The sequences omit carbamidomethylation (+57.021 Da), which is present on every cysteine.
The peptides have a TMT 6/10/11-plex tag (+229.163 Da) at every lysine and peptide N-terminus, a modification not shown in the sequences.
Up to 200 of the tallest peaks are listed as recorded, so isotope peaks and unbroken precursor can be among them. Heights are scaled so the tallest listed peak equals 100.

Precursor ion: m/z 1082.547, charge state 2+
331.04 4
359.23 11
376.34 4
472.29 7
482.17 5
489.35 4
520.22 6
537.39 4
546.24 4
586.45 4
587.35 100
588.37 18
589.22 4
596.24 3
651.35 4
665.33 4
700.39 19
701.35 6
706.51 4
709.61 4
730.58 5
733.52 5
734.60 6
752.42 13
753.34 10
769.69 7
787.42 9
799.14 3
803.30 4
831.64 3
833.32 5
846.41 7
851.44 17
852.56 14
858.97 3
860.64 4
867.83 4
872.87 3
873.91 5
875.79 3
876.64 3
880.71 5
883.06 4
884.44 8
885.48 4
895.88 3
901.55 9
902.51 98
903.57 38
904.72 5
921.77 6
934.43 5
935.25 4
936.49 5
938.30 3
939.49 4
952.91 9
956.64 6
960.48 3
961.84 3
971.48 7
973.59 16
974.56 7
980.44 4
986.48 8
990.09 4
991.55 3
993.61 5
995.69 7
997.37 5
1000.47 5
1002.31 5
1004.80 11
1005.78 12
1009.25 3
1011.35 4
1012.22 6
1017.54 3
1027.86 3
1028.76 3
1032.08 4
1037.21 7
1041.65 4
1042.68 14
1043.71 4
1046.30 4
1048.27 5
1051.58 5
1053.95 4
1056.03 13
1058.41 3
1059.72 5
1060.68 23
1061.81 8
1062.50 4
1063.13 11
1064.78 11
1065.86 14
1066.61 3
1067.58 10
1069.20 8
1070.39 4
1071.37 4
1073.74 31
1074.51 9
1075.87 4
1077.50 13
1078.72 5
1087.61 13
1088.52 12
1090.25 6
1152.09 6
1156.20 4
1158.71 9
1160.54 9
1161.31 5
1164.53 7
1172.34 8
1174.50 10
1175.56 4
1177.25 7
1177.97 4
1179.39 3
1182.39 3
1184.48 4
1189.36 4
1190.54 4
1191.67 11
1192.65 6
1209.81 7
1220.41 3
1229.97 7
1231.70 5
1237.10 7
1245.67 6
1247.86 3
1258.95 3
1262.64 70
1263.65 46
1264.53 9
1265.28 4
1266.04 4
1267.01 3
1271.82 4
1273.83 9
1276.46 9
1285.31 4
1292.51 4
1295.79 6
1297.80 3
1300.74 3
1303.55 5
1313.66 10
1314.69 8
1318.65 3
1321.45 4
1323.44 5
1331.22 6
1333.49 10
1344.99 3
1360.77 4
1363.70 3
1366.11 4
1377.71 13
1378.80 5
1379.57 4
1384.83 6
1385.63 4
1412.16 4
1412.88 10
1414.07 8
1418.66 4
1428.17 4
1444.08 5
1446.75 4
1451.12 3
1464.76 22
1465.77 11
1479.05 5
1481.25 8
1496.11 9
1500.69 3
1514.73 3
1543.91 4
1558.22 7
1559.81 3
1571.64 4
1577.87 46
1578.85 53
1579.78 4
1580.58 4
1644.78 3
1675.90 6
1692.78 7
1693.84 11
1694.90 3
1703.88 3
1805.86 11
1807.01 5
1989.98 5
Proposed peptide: ELDLSDANPEVTMTMLR - 99%
PTMs: only the fixed ones | Molecular formula: C88[13C]4H155N22[15N]O32S2 | Matched intensity: 49% | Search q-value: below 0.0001 | From protein: Rabankyrin-5 (ANKFY1, Q9P2R3) | Precursor neutral mass: 2163.079 Da
What each peak is: b1 (359.23), b2 (472.29), b3 (587.35), b3 M+1 (588.37), y5 (651.35), b4 (700.39), b4 M+1 (701.35), y6 (752.42), b5 (787.42), y7 (851.44), b6-H2O (884.44), b6-H2O M+1 (885.48), b6 (902.51), b6 M+1 (903.57), b7 (973.59), b7 M+1 (974.56), y8 (980.44), p-H2O++ (1073.74), y9 (1077.50), b8 (1087.61), y10-NH3 (1174.50), y10-NH3 M+1 (1175.56), y10 (1191.67), y10 M+1 (1192.65), y11-NH3 (1245.67), y11 (1262.64), y11 M+1 (1263.65), b10 (1313.66), b10 M+1 (1314.69), y12 (1377.71), y12 M+1 (1378.80), b11 (1412.88), b11 M+1 (1414.07), y13-H2O (1446.75), y13 (1464.76), y13 M+1 (1465.77), y14-H2O (1559.81), y14 (1577.87), y14 M+1 (1578.85), b13 (1644.78), y15 (1692.78), y16 (1805.86), y16 M+1 (1807.01), b16 (1989.98)

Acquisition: The biological material was derived from Homo sapiens. The proteins had been digested by trypsin. Instrument and fragmentation method: Orbitrap Fusion, CID. Fragment tolerance: 0.5 m/z.